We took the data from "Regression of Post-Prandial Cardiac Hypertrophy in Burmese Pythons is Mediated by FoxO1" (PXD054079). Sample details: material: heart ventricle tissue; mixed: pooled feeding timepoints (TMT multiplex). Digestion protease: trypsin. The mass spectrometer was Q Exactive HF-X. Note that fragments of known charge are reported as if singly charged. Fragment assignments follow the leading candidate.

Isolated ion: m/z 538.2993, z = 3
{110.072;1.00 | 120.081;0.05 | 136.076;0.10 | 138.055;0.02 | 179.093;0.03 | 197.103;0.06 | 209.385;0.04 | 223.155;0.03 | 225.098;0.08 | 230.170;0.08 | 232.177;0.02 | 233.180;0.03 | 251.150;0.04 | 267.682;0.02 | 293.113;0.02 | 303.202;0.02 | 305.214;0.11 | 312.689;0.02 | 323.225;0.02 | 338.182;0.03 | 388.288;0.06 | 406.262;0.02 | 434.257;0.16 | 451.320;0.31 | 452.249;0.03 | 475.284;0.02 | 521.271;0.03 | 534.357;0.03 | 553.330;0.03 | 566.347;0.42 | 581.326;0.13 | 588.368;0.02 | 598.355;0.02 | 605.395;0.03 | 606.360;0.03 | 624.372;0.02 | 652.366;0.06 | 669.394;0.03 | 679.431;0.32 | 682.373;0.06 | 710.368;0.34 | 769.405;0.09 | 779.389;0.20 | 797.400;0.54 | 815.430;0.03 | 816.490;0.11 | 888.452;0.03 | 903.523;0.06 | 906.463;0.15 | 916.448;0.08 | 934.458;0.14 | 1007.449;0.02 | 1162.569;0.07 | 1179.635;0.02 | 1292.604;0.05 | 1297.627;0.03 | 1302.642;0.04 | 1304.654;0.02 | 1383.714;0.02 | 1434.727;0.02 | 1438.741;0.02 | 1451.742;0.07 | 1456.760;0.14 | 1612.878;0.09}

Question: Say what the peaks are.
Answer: 110.072 -> immonium H, 797.400 -> b4, 566.347 -> y2, 710.368 -> b3, 679.431 -> y3, 451.320 -> y1, 779.389 -> b4-H2O, 434.257 -> b1, 906.463 -> a5, 934.458 -> b5, 581.326 -> b2, 816.490 -> y4, 305.214 -> intact tag, 769.405 -> a4, 1612.878 -> p, 916.448 -> b5-H2O, 225.098 -> internal SH, 1162.569 -> b7, 197.103 -> internal SH-CO, 682.373 -> a3, 903.523 -> y5, 120.081 -> immonium F, 251.150 -> internal HL, 553.330 -> a2, 338.182 -> internal SHL, 223.155 -> internal HL-CO, 1179.635 -> y7, 406.262 -> a1

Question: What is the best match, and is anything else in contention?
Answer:
1) [TMTpro]-EFESHLDK[TMTpro], 99%

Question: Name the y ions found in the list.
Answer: y1, y2, y3, y4, y5 and y7.